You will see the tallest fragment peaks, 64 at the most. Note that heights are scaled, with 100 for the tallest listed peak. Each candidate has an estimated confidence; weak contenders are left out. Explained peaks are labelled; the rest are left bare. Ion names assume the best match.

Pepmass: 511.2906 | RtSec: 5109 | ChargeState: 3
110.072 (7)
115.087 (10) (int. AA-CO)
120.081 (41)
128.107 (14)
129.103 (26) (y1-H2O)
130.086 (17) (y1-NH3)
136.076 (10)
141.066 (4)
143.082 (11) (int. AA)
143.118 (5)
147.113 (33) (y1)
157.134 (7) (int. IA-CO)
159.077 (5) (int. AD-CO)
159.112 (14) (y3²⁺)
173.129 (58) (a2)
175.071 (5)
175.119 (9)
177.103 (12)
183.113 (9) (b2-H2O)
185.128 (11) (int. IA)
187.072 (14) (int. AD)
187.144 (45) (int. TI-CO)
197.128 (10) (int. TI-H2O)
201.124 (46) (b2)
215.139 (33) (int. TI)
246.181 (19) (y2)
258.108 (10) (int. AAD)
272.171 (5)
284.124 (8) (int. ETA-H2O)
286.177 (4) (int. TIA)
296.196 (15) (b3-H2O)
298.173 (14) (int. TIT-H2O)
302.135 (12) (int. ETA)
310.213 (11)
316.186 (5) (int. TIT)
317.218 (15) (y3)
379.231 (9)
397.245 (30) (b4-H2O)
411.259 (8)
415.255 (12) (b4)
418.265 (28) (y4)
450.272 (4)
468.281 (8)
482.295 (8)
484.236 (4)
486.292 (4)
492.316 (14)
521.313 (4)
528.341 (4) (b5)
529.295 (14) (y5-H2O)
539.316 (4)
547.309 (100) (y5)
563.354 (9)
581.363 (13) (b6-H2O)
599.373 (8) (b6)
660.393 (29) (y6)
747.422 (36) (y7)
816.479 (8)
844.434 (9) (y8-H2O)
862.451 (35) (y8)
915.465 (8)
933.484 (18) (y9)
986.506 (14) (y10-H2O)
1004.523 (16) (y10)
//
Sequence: VTITIAADSIETAVK
Match confidence: almost certain
Alternative assignments: none close
Modifications: none
Molecular formula: C67H118N16O24
Monoisotopic mass: 1530.8505 Da
Matched intensity: 79%
Cleavages seen: 12 of 14
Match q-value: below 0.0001
Species: Escherichia coli
Precursor neutral mass: 1530.850 Da

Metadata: Source species: Escherichia coli. Recorded for this sample: strain: K-12; material: cell pellet; medium: M9 minimal medium with glucose. The protease here was trypsin. Acquired on Q Exactive Plus with HCD.